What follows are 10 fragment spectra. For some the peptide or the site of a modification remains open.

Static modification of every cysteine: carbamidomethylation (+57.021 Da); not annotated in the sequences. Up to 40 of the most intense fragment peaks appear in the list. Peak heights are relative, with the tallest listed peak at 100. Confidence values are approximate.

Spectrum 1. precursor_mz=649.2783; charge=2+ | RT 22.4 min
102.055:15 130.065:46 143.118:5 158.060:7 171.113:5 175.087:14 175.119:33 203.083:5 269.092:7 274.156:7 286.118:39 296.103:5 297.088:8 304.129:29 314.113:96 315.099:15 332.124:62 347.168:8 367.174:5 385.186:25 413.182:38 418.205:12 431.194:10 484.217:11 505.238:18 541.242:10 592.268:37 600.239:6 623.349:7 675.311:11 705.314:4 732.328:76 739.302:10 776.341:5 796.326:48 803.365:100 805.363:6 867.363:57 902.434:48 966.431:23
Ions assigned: none made
Top hit: no peptide assigned
Measured neutral mass: 1296.542 Da

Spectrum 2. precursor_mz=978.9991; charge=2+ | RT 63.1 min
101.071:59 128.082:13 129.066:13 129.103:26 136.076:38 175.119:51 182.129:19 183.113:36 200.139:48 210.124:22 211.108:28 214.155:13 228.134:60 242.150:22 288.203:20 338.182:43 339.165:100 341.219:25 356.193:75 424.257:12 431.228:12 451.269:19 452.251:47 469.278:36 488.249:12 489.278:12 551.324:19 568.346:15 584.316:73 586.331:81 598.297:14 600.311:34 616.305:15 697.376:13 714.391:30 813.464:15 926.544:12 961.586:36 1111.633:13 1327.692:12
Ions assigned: none made
Top hit: unassigned
Measured neutral mass: 1955.984 Da

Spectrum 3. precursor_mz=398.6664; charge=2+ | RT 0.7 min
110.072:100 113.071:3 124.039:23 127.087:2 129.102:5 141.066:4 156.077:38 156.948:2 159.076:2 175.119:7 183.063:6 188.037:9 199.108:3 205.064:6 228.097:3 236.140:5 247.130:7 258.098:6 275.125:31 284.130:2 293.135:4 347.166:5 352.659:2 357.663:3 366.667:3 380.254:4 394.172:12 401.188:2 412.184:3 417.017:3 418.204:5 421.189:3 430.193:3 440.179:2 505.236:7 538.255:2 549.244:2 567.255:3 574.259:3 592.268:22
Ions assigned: none made
Top hit: no reliable match
Measured neutral mass: 795.318 Da

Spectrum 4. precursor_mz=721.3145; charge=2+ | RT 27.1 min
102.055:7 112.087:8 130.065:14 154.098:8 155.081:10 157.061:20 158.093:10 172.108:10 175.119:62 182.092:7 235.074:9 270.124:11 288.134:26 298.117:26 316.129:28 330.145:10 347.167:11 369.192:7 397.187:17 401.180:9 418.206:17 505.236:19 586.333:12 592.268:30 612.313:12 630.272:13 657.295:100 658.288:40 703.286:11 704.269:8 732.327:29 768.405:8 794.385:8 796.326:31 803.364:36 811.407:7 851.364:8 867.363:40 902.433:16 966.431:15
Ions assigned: none made
Top hit: unassigned
Measured neutral mass: 1440.614 Da

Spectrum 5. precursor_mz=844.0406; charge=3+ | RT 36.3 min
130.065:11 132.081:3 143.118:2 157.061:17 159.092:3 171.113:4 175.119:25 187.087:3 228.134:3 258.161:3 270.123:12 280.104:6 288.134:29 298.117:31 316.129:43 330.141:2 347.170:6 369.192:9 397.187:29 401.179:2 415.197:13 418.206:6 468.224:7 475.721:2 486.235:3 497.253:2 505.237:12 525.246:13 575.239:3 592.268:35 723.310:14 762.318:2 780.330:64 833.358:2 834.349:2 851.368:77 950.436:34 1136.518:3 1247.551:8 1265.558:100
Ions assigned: none made
Top hit: no peptide assigned
Measured neutral mass: 2529.100 Da

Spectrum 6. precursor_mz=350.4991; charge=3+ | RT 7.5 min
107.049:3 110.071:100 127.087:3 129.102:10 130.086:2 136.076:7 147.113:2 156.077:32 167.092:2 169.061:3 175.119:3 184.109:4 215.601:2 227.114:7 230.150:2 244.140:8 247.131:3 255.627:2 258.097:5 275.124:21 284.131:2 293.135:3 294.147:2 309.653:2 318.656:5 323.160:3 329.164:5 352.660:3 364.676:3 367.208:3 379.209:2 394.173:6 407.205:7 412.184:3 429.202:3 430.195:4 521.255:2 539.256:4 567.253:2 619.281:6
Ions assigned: none made
Top hit: unknown
Measured neutral mass: 1048.475 Da

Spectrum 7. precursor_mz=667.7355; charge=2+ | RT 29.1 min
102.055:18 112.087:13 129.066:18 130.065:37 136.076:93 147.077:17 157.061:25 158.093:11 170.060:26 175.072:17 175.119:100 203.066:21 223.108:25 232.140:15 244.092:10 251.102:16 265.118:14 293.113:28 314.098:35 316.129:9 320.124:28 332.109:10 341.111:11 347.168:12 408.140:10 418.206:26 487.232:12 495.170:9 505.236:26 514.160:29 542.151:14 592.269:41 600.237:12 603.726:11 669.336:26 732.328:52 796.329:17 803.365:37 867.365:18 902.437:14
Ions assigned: none made
Top hit: unknown
Measured neutral mass: 1333.456 Da

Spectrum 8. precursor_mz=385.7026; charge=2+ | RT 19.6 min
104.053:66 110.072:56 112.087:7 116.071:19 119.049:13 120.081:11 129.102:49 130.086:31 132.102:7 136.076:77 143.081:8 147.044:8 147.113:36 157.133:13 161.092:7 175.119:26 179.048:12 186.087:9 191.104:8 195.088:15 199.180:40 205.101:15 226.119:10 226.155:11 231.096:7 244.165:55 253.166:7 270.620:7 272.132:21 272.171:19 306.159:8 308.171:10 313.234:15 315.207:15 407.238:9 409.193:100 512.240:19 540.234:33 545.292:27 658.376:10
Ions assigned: none made
Top hit: unassigned
Measured neutral mass: 769.391 Da

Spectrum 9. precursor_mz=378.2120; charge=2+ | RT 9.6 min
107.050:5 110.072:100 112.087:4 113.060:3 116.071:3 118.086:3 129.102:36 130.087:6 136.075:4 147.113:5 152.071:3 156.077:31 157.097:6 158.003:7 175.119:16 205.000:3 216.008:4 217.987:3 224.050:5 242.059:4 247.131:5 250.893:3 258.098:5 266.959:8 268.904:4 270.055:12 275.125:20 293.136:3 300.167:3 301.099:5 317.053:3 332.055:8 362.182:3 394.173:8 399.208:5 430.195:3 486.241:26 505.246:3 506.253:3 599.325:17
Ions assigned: 175.119 = y1; 399.208 = y3; 486.241 = y4; 599.325 = y5; 300.167 = y5²⁺; 157.097 = b2; 129.102 = a2; 110.072 = immonium H; 112.087 = immonium R-NH3
Top hit: GVISSHR, weak, 45%
Measured neutral mass: 754.409 Da

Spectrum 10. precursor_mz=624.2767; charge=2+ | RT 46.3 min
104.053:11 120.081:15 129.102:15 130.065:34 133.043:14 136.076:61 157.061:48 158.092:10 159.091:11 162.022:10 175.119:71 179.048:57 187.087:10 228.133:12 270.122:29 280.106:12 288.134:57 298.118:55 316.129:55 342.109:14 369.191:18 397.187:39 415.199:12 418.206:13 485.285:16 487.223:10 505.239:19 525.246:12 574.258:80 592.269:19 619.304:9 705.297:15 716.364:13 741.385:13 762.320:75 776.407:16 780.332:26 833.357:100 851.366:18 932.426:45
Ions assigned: none made
Top hit: no peptide assigned
Measured neutral mass: 1246.539 Da

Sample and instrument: The sample was taken from Arabidopsis thaliana. The study aims to identify proteins that interact with the receptor-like kinase FERONIA in Arabidopsis thaliana. Proteins were immunoprecipitated from FER-GFP transgenic plants and compared with a GFP control pull-down by mass spectrometry. Digestion was done with trypsin. MS2 spectra: HCD, acquired on Q Exactive HF-X.